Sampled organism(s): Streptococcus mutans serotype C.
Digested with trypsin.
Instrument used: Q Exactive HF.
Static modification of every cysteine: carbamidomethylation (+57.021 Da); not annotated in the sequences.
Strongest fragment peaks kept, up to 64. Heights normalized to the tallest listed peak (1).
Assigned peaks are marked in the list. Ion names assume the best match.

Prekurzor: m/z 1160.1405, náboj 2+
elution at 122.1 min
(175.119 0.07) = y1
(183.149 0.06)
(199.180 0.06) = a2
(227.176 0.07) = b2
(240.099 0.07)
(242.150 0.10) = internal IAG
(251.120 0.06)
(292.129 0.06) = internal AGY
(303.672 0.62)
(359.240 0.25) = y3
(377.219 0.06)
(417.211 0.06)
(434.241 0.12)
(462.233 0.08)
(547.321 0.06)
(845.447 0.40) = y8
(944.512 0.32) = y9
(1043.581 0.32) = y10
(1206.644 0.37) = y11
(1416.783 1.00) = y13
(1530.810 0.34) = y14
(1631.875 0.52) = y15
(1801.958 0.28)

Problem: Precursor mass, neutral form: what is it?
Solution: Multiplying (m/z − 1.00728) by 2 gives a neutral mass of 2318.266 Da.

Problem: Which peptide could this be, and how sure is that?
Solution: LIAGYGITNPIYVVSNGIDLAR
Est. probability: 0.99

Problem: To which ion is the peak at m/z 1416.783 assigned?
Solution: Ion y13 is the peak at m/z 1416.783: the last 13 residues (PIYVVSNGIDLAR), charge 1+.

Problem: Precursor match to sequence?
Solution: The theoretical value, m/z 1160.1390, yields a relative error of +1.3 ppm.